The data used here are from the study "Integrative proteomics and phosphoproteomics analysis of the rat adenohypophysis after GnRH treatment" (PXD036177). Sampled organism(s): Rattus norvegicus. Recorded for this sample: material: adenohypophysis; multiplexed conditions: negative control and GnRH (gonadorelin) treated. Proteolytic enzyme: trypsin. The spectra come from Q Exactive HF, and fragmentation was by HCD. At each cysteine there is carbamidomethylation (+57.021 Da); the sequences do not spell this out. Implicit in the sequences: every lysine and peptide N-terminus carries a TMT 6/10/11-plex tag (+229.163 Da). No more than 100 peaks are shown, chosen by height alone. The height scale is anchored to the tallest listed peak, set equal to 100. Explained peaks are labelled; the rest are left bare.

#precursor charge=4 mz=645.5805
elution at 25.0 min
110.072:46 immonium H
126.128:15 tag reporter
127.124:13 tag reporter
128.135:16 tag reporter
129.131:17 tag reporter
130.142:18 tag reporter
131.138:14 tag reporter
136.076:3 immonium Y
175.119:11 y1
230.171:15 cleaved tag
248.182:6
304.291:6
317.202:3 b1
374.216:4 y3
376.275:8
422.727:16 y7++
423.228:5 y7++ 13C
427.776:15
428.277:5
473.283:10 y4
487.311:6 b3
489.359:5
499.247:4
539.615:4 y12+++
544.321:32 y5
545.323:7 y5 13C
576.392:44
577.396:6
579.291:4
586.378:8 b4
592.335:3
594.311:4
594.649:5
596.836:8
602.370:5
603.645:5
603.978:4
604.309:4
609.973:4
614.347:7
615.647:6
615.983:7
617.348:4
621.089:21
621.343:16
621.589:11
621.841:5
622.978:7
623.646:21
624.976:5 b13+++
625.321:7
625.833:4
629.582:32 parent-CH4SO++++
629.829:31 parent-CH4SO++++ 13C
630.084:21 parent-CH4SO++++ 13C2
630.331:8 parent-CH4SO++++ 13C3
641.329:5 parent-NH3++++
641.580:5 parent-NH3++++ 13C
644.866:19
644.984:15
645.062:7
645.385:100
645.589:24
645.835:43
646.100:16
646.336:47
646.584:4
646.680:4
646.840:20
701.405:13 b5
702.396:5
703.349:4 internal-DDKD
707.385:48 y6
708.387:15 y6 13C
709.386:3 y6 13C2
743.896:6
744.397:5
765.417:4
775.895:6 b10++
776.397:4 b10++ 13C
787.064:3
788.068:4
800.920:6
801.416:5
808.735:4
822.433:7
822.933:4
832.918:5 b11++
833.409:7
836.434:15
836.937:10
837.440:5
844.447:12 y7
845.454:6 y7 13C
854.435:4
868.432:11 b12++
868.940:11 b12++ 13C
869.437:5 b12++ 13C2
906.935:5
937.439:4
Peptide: SLGVDM(ox)DDKDNAHYAVQAR (99%)
Mods: oxidation on M6 | Molecular formula: C103[13C]8H177N29[15N]2O37S | Calculated mass: 2578.2851 Da | Precursor mass error: +3.0 ppm | Intensity explained: 44% | Bond coverage: 13 of 18 | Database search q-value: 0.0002 | Neutral mass: 2578.293 Da | Stretches of unproven order: L2-G3, M6-D7, D8-D10, Q17-A18